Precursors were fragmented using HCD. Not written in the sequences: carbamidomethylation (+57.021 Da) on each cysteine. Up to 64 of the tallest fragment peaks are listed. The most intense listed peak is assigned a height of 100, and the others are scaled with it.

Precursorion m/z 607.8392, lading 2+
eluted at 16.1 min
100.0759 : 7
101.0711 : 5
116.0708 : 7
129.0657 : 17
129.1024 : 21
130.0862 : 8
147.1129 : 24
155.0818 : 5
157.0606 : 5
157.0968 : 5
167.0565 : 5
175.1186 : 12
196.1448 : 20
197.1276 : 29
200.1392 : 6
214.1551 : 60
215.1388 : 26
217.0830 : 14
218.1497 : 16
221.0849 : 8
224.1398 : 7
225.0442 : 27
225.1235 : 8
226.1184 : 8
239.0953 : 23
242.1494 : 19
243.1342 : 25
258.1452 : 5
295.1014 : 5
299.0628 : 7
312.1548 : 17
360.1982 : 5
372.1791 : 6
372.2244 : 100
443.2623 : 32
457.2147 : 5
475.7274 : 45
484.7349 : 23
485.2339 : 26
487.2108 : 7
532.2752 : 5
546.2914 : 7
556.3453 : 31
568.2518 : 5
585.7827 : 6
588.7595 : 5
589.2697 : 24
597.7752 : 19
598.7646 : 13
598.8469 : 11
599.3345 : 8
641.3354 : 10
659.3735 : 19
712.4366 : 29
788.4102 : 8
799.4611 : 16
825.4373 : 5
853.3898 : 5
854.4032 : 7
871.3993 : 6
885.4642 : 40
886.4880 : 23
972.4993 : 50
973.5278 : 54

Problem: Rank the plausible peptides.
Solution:
  QISSSGVIAPGAK: 99%

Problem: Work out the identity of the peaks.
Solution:
| m/z | ion |
|---|---|
| 372.2244 | y4 |
| 214.1551 | a2 |
| 973.5278 | y11 |
| 443.2623 | y5 |
| 556.3453 | y6 |
| 712.4366 | y8 |
| 485.2339 | b5-H2O |
| 147.1129 | y1 |
| 886.4880 | y10 |
| 129.1024 | y1-H2O |
| 242.1494 | b2 |
| 312.1548 | b3-NH3 |
| 129.0657 | int GA |
| 799.4611 | y9 |
| 218.1497 | y2 |
| 130.0862 | y1-NH3 |
| 599.3345 | prec-NH3++ |
| 225.1235 | b2-NH3 |
| 226.1184 | int APG |
| 224.1398 | b2-H2O |
| 200.1392 | y2-H2O |
| 101.0711 | a1 |
| 258.1452 | y3-NH3 |
| 157.0968 | int GV |
| 825.4373 | b9-H2O |
| 155.0818 | int PG |

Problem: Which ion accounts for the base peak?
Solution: The ion at m/z 372.2244 is y4, corresponding to the last 4 residues (PGAK), charge 1+.

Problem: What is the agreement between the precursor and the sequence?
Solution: The m/z calculates to 607.8406, so the error is -2.3 ppm.